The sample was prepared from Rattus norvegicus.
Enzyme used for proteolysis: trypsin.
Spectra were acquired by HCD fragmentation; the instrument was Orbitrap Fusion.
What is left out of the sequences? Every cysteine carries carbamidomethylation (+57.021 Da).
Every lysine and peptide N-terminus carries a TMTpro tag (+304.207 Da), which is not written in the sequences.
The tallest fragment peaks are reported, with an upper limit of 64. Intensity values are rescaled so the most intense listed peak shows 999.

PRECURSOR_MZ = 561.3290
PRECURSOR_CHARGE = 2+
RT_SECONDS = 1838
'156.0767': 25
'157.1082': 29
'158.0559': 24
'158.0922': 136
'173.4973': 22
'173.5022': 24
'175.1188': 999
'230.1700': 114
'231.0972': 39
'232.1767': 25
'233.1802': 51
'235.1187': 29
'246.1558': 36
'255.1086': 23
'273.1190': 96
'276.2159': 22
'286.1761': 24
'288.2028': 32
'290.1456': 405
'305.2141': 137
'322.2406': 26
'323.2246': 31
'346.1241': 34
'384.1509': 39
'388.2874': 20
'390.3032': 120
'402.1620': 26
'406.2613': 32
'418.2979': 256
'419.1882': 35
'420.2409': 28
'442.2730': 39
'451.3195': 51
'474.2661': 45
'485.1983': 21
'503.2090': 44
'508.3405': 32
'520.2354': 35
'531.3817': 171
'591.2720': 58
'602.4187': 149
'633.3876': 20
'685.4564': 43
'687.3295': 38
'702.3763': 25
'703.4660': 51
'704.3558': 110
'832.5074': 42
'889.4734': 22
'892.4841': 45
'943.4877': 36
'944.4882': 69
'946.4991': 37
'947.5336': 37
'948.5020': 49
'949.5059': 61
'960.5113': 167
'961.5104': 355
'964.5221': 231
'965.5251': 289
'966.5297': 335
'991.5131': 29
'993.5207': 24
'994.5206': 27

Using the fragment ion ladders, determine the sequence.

With a charge of 2+, the precursor at m/z 561.3290 amounts to 1120.643 Da as a neutral molecule.

y series read C-terminus first; origin at water plus a proton (19.018):
y1 175.1188: +156.1010 = R
y2 290.1456: +115.0268 = D
y3 419.1882: +129.0426 = E
y4 520.2354: +101.0472 = T
y5 591.2720: +71.0366 = A
y6 704.3558: +113.0838 = L/I
From the final y ion to the whole peptide (MH+): 417.29 = L/I with the terminal +304.21

b series read N-terminus first; origin at a proton (1.007):
b1 418.2979: +417.2906 = L/I with the terminal +304.21
b2 531.3817: +113.0838 = L/I
b3 602.4187: +71.0370 = A
b4 703.4660: +101.0473 = T
b5 832.5074: +129.0414 = E
b6 947.5336: +115.0262 = D
How far from the last b ion to MH+ minus water? 156.11 = R

The matched peptide is ILATEDR, calculated mass 1120.641 Da. Caveat: nothing in these steps tells L from I.

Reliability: near certain
Peaks accounted for:
157.1082: y1-18
158.0922: y1-17
175.1188: y1
231.0972: internal-TE
273.1190: y2-17
286.1761: internal-LAT
290.1456: y2
305.2141: tag ion
346.1241: internal-TED
390.3032: a1
402.1620: y3-17
418.2979: b1
419.1882: y3
503.2090: y4-17
520.2354: y4
531.3817: b2
591.2720: y5
602.4187: b3
685.4564: b4-18
687.3295: y6-17
703.4660: b4
704.3558: y6
832.5074: b5
947.5336: b6